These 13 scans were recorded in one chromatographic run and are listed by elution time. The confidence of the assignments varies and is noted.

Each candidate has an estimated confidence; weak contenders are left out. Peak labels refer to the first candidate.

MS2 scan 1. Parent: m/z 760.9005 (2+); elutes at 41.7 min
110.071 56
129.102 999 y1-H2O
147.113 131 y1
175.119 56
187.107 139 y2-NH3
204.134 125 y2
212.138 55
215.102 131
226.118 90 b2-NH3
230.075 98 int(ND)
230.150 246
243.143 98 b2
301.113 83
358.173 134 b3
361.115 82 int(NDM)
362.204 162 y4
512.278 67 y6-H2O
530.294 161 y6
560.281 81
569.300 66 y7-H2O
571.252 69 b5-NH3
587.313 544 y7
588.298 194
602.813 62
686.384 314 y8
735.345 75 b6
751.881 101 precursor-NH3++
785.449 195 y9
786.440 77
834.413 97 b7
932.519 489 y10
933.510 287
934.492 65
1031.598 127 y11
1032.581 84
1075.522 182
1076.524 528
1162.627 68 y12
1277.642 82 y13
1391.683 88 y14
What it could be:
1. KNDMVFVVGPAGTGK at M+1 [high]
Modified residues: none
Calculated monoisotopic mass: 1518.7864 Da
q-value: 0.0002
Precursor neutral mass: 1519.786 Da (M+1 peak)

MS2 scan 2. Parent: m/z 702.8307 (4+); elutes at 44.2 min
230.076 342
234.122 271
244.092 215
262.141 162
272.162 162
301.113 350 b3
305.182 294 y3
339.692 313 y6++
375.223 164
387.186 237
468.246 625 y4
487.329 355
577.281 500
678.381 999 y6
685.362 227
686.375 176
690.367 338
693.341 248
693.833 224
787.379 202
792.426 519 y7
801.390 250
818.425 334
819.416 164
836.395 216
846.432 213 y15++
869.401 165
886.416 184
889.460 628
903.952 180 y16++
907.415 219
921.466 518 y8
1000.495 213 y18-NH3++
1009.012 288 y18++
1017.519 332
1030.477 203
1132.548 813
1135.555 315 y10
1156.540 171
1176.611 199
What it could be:
1. ADNFN(deam)DNPIDKDKGQDVENPIYGTK [very low]
2. ADNFNDN(deam)PIDKDKGQDVENPIYGTK [very low]
3. ADNFNDNPIDKDKGQDVENPIYGTK at M+1 [very low]
The 1 Da shift has two readings: isotope or deamidation.
Precursor neutral mass: 2807.294 Da

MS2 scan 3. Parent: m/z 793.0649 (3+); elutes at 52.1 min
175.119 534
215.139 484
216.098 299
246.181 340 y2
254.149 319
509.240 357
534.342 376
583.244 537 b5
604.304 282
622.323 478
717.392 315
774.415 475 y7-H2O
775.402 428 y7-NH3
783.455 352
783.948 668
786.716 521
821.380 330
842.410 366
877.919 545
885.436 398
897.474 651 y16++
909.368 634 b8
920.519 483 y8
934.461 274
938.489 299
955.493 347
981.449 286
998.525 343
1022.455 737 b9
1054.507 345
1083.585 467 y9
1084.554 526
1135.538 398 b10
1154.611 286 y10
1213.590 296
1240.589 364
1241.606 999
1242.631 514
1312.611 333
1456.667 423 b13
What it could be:
1. TSQEHPNDIISAYKDNVAFVK at M+1 [fairly high]
Modified residues: none
Calculated monoisotopic mass: 2375.1757 Da
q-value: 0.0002
Precursor neutral mass: 2376.173 Da (M+1 peak)

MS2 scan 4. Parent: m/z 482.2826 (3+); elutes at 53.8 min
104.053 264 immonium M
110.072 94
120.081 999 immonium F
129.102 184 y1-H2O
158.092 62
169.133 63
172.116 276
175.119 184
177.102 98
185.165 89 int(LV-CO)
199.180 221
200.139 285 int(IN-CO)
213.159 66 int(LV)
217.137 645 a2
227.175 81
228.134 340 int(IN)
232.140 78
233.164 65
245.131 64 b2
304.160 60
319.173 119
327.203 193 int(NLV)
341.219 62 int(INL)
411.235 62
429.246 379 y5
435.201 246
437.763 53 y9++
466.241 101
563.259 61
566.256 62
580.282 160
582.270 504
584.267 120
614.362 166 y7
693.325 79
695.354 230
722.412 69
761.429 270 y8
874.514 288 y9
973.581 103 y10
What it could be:
1. MINLVLFGKPGAGK [fairly high]
Modified residues: none
Calculated monoisotopic mass: 1443.8272 Da
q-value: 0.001
Precursor neutral mass: 1443.826 Da

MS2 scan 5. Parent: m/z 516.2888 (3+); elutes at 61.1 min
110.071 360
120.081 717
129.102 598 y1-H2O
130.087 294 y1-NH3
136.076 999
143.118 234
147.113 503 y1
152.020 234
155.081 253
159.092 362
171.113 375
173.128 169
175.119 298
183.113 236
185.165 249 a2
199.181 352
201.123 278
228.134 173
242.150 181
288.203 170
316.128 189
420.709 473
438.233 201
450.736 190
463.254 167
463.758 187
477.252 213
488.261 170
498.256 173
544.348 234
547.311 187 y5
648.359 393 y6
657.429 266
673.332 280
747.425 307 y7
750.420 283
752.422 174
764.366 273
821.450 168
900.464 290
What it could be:
1. VLEDDLIVTSEAIK at M+2 [fairly high]
Modified residues: none
Calculated monoisotopic mass: 1543.8345 Da
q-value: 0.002
Precursor neutral mass: 1545.845 Da (M+2 peak)

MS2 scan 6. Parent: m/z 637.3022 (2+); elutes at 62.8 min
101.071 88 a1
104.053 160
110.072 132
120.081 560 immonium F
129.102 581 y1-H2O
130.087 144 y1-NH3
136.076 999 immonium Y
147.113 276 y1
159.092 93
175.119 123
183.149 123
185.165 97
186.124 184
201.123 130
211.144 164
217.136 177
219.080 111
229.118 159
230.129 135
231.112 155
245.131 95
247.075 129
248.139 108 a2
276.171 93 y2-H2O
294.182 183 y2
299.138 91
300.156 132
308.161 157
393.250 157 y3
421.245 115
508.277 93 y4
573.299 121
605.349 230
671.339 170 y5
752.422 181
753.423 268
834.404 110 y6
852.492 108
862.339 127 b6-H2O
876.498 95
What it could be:
1. QFYYYDVFK at M+1 [high]
Modified residues: none
Calculated monoisotopic mass: 1271.5863 Da
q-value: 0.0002
Precursor neutral mass: 1272.590 Da (M+1 peak)

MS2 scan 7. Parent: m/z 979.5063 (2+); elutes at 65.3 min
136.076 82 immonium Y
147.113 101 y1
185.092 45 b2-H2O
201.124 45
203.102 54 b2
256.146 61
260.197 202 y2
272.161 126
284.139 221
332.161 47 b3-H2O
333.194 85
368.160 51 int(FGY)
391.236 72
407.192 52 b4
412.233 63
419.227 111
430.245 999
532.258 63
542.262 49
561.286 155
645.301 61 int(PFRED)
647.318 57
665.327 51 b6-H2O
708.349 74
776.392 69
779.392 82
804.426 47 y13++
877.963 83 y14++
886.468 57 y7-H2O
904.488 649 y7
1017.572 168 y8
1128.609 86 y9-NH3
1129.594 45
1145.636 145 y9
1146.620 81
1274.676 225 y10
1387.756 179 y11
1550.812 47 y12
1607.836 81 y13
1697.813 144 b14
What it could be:
1. TTFGYLEQIPFREDLK at M+1 [high]
Modified residues: none
Calculated monoisotopic mass: 1955.9993 Da
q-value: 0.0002
Precursor neutral mass: 1956.998 Da (M+1 peak)

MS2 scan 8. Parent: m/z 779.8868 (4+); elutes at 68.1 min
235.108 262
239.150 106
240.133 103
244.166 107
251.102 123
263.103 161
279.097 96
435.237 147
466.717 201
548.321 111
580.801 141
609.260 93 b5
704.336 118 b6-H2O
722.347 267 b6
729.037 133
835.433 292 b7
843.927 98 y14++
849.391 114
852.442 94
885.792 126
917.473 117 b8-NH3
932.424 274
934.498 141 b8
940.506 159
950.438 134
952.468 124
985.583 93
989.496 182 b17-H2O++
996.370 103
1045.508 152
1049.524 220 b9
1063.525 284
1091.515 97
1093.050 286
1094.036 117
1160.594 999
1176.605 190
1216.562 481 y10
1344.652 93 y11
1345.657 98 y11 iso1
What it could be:
1. EIDHNLLVDYDTTIQKPNFFDSYQAK at M+2 [fairly high]
Modified residues: none
Calculated monoisotopic mass: 3113.4982 Da
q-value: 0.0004
Precursor neutral mass: 3115.518 Da (M+2 peak)

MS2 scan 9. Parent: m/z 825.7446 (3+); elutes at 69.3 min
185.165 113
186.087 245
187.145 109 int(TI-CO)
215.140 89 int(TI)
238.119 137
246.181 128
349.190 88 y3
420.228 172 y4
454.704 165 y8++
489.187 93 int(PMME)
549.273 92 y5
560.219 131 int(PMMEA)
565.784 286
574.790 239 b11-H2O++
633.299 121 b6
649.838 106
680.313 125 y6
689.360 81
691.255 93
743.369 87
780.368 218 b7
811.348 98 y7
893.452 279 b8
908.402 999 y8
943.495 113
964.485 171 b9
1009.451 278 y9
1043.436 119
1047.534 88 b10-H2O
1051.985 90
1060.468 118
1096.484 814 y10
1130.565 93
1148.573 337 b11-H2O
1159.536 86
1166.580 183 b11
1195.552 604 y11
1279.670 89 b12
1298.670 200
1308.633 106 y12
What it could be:
1. GFKGNEFIATTIVSTPMMEAMAK at M+1 [high]
Modified residues: none
Calculated monoisotopic mass: 2473.2055 Da
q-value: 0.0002
Precursor neutral mass: 2474.212 Da (M+1 peak)

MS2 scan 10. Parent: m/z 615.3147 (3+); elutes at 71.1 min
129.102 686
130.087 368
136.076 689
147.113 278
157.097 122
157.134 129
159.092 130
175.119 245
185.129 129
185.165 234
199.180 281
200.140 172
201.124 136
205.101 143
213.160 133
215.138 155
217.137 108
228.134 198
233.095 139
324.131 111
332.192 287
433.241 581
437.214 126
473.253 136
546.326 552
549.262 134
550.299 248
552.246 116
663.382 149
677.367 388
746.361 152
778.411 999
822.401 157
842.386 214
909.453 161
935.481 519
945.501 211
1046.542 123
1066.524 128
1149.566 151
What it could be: unassigned
Precursor neutral mass: 1842.922 Da

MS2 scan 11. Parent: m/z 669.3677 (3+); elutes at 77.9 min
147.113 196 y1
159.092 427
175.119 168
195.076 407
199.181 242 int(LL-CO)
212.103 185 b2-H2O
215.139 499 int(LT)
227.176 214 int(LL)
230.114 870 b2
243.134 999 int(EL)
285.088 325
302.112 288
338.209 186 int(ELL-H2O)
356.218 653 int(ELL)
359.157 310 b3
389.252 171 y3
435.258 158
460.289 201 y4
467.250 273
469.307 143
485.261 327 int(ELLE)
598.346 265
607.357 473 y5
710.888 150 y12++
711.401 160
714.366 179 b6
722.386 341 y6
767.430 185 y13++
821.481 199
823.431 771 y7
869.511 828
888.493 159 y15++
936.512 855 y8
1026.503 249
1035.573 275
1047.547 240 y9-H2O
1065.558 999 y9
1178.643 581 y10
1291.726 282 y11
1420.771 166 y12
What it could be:
1. TQELLELIELTDFANKK at M+1 [high]
Modified residues: none
Calculated monoisotopic mass: 2004.0779 Da
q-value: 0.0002
Precursor neutral mass: 2005.081 Da (M+1 peak)

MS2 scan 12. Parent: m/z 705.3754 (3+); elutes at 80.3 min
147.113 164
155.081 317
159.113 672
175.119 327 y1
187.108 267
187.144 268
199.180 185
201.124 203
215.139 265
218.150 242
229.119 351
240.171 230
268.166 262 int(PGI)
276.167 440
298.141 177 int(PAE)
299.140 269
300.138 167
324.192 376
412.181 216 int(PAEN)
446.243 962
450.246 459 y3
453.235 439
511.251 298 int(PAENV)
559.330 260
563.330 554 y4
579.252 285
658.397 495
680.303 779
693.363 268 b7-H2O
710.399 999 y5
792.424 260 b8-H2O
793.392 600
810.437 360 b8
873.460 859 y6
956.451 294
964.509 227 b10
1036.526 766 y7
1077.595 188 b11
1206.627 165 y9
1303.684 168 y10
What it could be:
1. LPAENVSVPGIYYFIFQR at M+1 [high]
Modified residues: none
Calculated monoisotopic mass: 2112.1044 Da
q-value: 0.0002
Precursor neutral mass: 2113.104 Da (M+1 peak)

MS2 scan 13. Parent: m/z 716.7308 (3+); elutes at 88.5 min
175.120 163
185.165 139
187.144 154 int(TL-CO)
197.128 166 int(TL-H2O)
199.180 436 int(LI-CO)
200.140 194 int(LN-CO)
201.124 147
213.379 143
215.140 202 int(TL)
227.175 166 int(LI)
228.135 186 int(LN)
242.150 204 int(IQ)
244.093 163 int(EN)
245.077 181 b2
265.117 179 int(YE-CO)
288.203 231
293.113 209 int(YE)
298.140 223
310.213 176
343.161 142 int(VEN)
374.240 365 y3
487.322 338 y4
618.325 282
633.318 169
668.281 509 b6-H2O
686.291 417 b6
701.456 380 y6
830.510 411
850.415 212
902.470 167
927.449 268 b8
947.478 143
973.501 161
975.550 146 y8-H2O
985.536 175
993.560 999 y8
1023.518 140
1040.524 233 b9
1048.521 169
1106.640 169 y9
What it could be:
1. EDVENVIQLIYETLLNIK at M+2 [high]
Modified residues: none
Calculated monoisotopic mass: 2145.1569 Da
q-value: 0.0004
Precursor neutral mass: 2147.171 Da (M+2 peak)

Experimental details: Species: Maribacter sp. MAR_2009_72. Sample details: strain: MAR_2009_72 (DSM 29384); material: cells; medium: HaHa_100V with 0.3 g/L casamino acids; treatment: galactose; dose: 2 g/L; time: harvest at OD600 0.25. Peptides were generated by digestion with trypsin. The instrument in this experiment was Q Exactive HF; ions were fragmented by HCD.